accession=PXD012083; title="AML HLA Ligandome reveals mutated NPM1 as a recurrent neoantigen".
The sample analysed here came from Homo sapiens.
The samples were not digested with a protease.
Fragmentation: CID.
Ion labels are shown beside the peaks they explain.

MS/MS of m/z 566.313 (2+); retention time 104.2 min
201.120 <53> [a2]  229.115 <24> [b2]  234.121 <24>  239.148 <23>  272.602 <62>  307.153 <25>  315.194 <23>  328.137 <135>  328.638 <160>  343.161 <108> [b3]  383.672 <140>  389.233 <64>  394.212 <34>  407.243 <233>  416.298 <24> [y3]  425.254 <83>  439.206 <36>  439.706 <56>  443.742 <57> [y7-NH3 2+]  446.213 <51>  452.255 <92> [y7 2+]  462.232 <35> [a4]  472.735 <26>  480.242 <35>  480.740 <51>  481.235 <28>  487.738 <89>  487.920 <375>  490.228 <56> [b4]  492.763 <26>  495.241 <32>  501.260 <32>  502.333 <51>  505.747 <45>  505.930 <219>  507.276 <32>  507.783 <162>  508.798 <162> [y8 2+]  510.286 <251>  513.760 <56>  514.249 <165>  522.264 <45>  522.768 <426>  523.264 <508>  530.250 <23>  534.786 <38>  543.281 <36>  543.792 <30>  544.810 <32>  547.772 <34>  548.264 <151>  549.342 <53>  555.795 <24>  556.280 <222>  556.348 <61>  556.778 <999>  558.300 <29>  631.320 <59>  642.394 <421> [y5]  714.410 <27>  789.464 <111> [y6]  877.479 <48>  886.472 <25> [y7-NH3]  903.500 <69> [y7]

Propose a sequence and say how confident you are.
DLNFPEIKR 99%

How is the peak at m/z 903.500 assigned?
At m/z 903.500: y7, corresponding to the last 7 residues (NFPEIKR), charge 1+.

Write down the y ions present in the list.
y3, y5, y6, y7 and y8.

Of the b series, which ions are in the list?
b2, b3 and b4.

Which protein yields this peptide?
Nucleolar complex protein 2 homolog (NOC2L, Q9Y3T9), residues 642 to 650.